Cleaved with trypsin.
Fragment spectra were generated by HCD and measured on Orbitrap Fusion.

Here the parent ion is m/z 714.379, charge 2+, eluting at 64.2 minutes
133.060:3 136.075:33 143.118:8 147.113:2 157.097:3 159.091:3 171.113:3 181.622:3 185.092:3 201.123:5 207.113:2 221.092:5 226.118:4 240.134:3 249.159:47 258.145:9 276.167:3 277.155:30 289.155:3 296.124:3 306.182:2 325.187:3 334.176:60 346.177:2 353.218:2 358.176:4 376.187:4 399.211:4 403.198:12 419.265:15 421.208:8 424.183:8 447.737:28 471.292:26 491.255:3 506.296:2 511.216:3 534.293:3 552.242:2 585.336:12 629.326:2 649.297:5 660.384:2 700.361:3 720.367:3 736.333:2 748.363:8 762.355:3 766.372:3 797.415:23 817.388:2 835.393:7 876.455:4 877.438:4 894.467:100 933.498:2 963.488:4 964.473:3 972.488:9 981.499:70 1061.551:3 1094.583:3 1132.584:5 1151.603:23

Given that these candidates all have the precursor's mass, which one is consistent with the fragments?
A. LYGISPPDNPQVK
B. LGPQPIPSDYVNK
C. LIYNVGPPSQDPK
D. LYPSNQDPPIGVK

A fits best.

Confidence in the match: 99%
Peak labels:
m/z 147.113: y1
m/z 471.292: y4
m/z 585.336: y5
m/z 700.361: y6
m/z 797.415: y7
m/z 399.211: y7++
m/z 894.467: y8
m/z 447.737: y8++
m/z 981.499: y9
m/z 491.255: y9++
m/z 1094.583: y10
m/z 1151.603: y11
m/z 277.155: b2
m/z 334.176: b3
m/z 534.293: b5
m/z 876.455: y8-H2O
m/z 877.438: y8-NH3
m/z 963.488: y9-H2O
m/z 964.473: y9-NH3
m/z 249.159: a2
m/z 306.182: a3
m/z 506.296: a5
m/z 143.118: int. GI-CO
m/z 157.097: int. SP-CO
m/z 171.113: int. GI
m/z 185.092: int. SP
m/z 201.123: int. IS
m/z 221.092: int. YG
m/z 226.118: int. PQ
m/z 240.134: int. GIS-H2O
m/z 258.145: int. GIS
m/z 325.187: int. PQV
m/z 421.208: int. YGIS
m/z 424.183: int. PPDN
m/z 552.242: int. PDNPQ
m/z 649.297: int. PPDNPQ
m/z 136.075: immonium Y